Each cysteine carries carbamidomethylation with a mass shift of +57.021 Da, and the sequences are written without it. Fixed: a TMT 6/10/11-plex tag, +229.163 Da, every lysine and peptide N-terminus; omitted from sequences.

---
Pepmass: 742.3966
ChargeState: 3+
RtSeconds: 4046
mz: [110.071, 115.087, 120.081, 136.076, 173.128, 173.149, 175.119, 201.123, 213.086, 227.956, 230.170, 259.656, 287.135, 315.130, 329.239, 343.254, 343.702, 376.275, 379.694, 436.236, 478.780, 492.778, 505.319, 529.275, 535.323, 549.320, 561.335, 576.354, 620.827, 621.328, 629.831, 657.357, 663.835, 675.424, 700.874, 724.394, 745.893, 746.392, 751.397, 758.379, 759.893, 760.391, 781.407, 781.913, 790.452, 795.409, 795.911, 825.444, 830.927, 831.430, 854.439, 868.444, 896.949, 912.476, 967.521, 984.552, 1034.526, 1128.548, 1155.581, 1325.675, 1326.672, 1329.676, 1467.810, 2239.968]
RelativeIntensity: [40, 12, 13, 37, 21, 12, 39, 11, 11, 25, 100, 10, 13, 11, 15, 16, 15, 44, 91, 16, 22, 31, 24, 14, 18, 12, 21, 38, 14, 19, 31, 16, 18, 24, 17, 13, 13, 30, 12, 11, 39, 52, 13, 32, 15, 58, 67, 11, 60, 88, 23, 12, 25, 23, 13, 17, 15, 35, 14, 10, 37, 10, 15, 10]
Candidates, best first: {"CRPDLLISESTYATTIR": "confident"}
Mods: only the fixed ones; Molecular formula: C93[13C]4H162N25[15N]O31S; Error: -2.0 ppm; Cleavages seen: 10 of 16; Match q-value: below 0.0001; Observed mass: 2224.168 Da; Stretches of unproven order: C1-D4, S8-E9, T14-I16
Fragment annotation: 136.076 immonium Y, 175.119 y1, 230.170 cleaved tag, 379.694 b4^2, 436.236 b5^2, 492.778 b6^2, 529.275 b2-17, 549.320 b7^2, 561.335 y5, 621.328 y11^2, 657.357 b9^2, 700.874 b10^2, 724.394 y6, 751.397 b11^2, 758.379 b4, 825.444 y7, 854.439 b5-17, 868.444 b13^2, 912.476 y8, 967.521 b6-17, 984.552 b6, 1128.548 y10, 1467.810 y13

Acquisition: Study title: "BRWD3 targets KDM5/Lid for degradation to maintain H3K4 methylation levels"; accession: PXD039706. The sample was prepared from Drosophila melanogaster. Sample conditions: material: embryos; time: 18-24 h after egg laying; extract: anti-HA immunoprecipitation; mixed conditions: BRWD3-HA IP and Oregon-R control IP, 3 replicates each. Proteins were proteolysed with trypsin. Instrument = Orbitrap Fusion; fragmentation = HCD.